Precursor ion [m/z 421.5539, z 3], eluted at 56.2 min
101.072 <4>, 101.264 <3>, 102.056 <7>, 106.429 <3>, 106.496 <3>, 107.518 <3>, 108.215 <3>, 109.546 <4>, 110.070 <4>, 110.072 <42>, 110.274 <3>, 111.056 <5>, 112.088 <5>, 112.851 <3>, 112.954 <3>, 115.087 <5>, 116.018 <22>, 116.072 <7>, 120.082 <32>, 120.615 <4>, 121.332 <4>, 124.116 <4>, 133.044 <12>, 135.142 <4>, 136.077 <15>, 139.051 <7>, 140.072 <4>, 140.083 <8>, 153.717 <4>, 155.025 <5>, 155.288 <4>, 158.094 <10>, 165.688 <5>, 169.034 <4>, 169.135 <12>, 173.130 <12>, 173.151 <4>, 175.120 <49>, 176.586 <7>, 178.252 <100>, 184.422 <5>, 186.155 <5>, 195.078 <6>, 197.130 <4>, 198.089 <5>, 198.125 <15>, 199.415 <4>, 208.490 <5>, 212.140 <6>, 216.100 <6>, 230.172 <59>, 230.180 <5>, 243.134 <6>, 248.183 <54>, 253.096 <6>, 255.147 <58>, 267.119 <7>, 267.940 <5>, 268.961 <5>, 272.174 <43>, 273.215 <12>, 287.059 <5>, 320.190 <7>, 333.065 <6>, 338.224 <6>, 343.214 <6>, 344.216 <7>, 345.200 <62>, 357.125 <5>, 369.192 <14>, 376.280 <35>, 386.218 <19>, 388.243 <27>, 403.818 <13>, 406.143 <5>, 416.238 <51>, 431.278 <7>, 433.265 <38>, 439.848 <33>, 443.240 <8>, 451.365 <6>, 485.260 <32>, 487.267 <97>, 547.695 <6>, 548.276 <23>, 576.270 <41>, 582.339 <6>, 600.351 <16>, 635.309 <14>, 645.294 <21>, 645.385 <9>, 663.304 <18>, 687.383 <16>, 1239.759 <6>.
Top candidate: [+229.1629]-DAC[+57.0215]SLTNPR, 0.99
Modified residues: a TMT 6/10/11-plex tag on the N-terminus and carbamidomethylation on C3
Chemical formula: C48[13C]4H88N15[15N]O18S
Error: +8.8 ppm
Share of listed intensity explained: 47%
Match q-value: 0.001
Protein: Iron-containing alcohol dehydrogenase (Dhaf_0514, B8FUT5)
Residues: 364-372
Organism: Desulfitobacterium hafniense
Residues the ladder does not order: none
Peaks accounted for: 112.088 = imm. R-NH3, 133.044 = imm. C(cam), 158.094 = y1-NH3, 175.120 = y1, 198.089 = internal TN-H2O, 216.100 = internal TN, 230.172 = cleaved tag, 255.147 = y2-NH3, 272.174 = y2, 345.200 = b1, 369.192 = y3-NH3, 386.218 = y3, 388.243 = a2, 416.238 = b2, 487.267 = y4, 548.276 = a3, 576.270 = b3, 582.339 = y5-H2O, 600.351 = y5, 635.309 = a4, 645.294 = b4-H2O, 663.304 = b4, 687.383 = y6

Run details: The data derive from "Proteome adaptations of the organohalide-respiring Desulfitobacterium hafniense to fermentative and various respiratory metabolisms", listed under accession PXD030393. Biological source: Desulfitobacterium hafniense DCB-2. Digest: trypsin. How were the spectra acquired? On Orbitrap Fusion Lumos, using HCD.